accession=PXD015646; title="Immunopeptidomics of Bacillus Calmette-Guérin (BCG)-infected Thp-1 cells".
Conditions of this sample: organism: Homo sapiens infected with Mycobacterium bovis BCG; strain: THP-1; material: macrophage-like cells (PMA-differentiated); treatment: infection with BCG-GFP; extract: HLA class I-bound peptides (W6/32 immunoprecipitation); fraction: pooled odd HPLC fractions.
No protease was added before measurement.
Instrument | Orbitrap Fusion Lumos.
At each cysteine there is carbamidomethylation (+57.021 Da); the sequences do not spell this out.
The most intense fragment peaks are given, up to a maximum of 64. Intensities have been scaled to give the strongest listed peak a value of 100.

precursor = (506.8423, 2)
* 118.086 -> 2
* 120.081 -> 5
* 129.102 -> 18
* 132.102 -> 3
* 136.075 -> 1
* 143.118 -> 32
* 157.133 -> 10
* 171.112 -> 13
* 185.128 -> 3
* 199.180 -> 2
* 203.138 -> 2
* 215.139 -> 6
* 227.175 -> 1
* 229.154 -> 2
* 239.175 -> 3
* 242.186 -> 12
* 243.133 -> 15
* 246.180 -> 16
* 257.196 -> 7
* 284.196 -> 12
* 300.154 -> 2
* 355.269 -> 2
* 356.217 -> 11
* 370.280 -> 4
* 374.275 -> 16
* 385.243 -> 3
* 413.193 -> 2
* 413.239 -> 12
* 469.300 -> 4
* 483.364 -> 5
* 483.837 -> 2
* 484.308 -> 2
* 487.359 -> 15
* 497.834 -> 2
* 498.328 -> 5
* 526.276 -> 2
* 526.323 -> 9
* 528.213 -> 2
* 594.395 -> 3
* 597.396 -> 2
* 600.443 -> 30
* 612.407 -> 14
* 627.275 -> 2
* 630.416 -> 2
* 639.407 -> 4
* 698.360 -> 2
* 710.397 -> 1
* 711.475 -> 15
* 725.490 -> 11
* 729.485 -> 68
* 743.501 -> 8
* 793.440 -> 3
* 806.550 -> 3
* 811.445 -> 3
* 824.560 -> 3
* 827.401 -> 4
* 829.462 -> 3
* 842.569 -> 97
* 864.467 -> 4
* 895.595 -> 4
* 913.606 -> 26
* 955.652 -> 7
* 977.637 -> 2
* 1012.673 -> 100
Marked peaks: y1 at 118.086, y2 at 246.180, y3 at 374.275, y4 at 487.359, y5 at 600.443, y6 at 729.485, y7 at 842.569, y8 at 955.652, b2 at 171.112, b3 at 284.196, b4 at 413.239, b5 at 526.323, b6 at 639.407, b8 at 895.595, y2-NH3 at 229.154, y6-H2O at 711.475, y7-H2O at 824.560, a2 at 143.118, a4 at 385.243, p-H2O²⁺ at 497.834, p-NH3²⁺ at 498.328, p at 1012.673, int. LI-CO at 199.180, int. IE-CO at 215.139, int. LI at 227.175, int. LK at 242.186, int. IE at 243.133, int. KK at 257.196, int. ILK at 355.269, int. LIE at 356.217, int. LKK at 370.280, int. LIEI at 469.300, int. ILKK at 483.364, int. EILK at 484.308
Peptide matches: {"GLIEILKKV": "99%"}
Chemical formula: C48H89N11O12 | Monoisotopic mass: 1011.6692 Da | Protein: Programmed cell death protein 5 (PDCD5, O14737) | Position in protein: 91-99 | Observed mass: 1011.670 Da | Order taken from the database: none